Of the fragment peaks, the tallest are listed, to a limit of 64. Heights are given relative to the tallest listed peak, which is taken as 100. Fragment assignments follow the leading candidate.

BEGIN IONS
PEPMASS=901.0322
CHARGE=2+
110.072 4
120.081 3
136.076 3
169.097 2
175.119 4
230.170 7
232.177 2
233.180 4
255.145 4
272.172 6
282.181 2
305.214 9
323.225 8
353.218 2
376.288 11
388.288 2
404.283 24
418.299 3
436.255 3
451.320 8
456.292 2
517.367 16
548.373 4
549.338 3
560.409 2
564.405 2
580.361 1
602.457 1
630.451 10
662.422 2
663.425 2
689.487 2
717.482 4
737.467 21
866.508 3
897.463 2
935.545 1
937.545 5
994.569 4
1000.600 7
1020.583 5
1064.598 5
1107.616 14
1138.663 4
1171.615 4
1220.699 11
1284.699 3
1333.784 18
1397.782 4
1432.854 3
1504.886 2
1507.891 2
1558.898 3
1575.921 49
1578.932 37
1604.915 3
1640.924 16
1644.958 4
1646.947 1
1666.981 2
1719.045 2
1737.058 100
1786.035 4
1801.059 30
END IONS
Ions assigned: y1 +R at 175.12 | y2 +P at 272.17 | y4 +AI at 456.29 | y7 +PAL at 737.47 | y8 +E at 866.51 | y9 +A at 937.55 | y11 +SM(ox) at 1171.62 | y12 +L at 1284.70 | y13 +L at 1397.78 | b1 +(tmtpro)-V at 404.28 | b2 +L at 517.37 | b3 +L at 630.45 | b4 +S at 717.48 | b7 +M(ox)AE at 1064.60 | y2-NH3 at 255.15 | y10-CH4SO at 1020.58 | y11-CH4SO at 1107.62 | y12-CH4SO at 1220.70 | y13-CH4SO at 1333.78 | b7-CH4SO at 1000.60 | a1 at 376.29 | a3 at 602.46 | a4 at 689.49 | precursor at 1801.06 | internal PAL at 282.18 | internal PALA at 353.22 | tag ion at 305.21
Proposed sequence: (tmtpro)-VLLSM(ox)AEPALAIPR, very strong, 99%
Modified residues: a TMTpro tag on the N-terminus and oxidation on M5
Calculated monoisotopic mass: 1800.0504 Da
Precursor mass error: -0.3 ppm
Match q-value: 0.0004
Species: Python bivittatus
Precursor neutral mass: 1800.050 Da
Residues whose order the peaks leave open: P8-L10, A11-I12

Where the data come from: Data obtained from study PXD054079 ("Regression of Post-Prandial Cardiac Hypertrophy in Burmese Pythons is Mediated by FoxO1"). Source species: Python bivittatus. Proteins were proteolysed with trypsin. Spectra were acquired on Q Exactive HF-X. Processing: isotope clusters collapsed and converted to charge 1; other peaks left as measured.